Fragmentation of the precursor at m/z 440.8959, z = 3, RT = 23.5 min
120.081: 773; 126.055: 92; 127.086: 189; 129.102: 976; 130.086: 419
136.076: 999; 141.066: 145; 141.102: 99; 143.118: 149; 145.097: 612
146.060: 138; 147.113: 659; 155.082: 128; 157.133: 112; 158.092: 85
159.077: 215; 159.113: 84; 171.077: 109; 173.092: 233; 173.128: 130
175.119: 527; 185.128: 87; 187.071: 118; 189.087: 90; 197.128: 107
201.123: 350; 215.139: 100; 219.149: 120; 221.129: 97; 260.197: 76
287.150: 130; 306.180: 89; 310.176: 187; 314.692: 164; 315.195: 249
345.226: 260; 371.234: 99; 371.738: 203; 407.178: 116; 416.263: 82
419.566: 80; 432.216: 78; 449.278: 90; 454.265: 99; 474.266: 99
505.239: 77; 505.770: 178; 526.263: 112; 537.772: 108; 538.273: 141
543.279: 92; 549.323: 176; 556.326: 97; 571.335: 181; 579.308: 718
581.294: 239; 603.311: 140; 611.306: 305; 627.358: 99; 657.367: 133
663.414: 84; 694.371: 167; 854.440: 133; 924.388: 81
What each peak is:
- y1+, 175.119
- y3+, 345.226
- y4+, 474.266
- y5+, 603.311
- y9++, 537.772
- y10++, 611.306
- b5+, 571.335
- y1-NH3+, 158.092
- y8-CH4SO+, 854.440
- y9-CH4SO++, 505.770
- y10-CH4SO++, 579.308
- a2+, 219.149
- precursor-CH4SO+++, 419.566
- imm(F), 120.081
- y9++ M+1, 538.273
Best hit: VFRPAM[Oxidation]EEGIR
Certainty: almost certain, 99%
Mods: oxidation on M6 | Theoretical neutral mass: 1319.6656 Da | Backbone bonds with an ion: 7 of 10 | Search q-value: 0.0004 | Precursor neutral mass: 1319.666 Da | Order not shown by the fragments: R3-A5, G9-I10

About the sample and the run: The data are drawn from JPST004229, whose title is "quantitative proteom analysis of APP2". Sample source (organism): Arabidopsis thaliana. Digested with trypsin. The spectra come from Orbitrap Exploris 480, and fragmentation was by HCD.